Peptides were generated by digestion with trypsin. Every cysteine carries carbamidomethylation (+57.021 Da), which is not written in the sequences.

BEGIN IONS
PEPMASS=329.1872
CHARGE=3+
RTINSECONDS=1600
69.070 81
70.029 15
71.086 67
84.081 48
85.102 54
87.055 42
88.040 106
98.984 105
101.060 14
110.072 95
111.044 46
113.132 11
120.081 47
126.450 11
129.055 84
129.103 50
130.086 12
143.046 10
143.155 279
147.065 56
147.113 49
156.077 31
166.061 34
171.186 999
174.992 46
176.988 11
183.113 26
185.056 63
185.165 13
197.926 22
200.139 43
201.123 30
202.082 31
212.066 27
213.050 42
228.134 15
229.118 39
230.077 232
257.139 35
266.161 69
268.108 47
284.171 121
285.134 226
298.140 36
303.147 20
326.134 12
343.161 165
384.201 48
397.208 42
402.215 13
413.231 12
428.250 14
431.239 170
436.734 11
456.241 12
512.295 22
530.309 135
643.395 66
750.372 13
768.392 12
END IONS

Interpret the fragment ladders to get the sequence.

Taking the precursor at m/z 329.1872 with its charge of 3+, we get a neutral mass of 984.540 Da.

Series: y; read from: C-terminus; start: water plus a proton (19.018):
y1 147.113: +128.095 = K
y2 284.171: +137.058 = H
y3 431.239: +147.068 = F
y4 530.309: +99.070 = V
y5 643.395: +113.086 = L/I
Gap between the last y ion and the whole peptide (MH+): 342.15 = a gap that this step does not resolve

Starting from a proton (1.007), the b series reads from the N-terminus:
b2 229.118: +228.111 = maybe D + L/I, or E + V, or M + P; order not shown
b3 343.161: +114.043 = N
b4 456.241: +113.080 = L/I

These singly charged ions give only part of the sequence: <228.111>NLVFHK. Each L may be isoleucine.

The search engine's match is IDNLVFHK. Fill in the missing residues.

ID accounts for the 228.111 gap (calc. 228.111).
Its calculated mass is 984.539 Da, and the precursor gives 984.540.

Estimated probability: 99%
Peak labels:
431.24,y3
343.16,b3
530.31,y4
284.17,y2
88.04,immonium D
110.07,immonium H
266.16,y2-H2O
643.40,y5
129.10,y1-H2O
147.11,y1
384.20,VFH internal
84.08,immonium K-NH3
120.08,immonium F
87.06,immonium N
229.12,b2
201.12,a2
512.30,y4-H2O
428.25,a4
130.09,y1-NH3
456.24,b4
413.23,y3-H2O
326.13,b3-NH3
436.73,y7(2+)